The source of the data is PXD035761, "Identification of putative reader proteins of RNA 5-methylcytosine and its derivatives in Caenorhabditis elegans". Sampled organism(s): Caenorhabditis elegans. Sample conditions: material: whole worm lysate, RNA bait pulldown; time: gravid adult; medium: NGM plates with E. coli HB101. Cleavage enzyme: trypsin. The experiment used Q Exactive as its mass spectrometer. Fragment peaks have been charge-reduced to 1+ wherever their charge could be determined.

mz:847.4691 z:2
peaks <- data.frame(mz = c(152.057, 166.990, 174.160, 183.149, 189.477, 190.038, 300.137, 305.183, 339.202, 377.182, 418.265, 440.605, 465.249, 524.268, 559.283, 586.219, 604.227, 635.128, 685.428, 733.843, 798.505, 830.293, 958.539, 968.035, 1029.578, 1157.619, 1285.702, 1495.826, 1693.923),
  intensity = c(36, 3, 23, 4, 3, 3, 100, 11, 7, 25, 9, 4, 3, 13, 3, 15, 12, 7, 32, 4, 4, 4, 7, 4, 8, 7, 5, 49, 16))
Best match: PTPIQQAC(cam)IPVALTGK
Conf.: secure, 99%
Close rivals: nothing close
Modified residues: carbamidomethylation on C8
Elemental formula: C75H128N20O22S
Calculated mass: 1692.9233 Da
Mass error: +0.2 ppm
Bond coverage: 9 of 15
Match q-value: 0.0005
Protein's organism: Caenorhabditis elegans
Precursor neutral mass: 1692.924 Da
Termini: one end was not made by the enzyme
Fragment assignments: y14 (1495.83), y7 (685.43), precursor (1693.92), y3 (305.18), y4 (418.27), y10 (1029.58), y9 (958.54), int PIQ (339.20), y11 (1157.62), y12 (1285.70), y8 (798.51)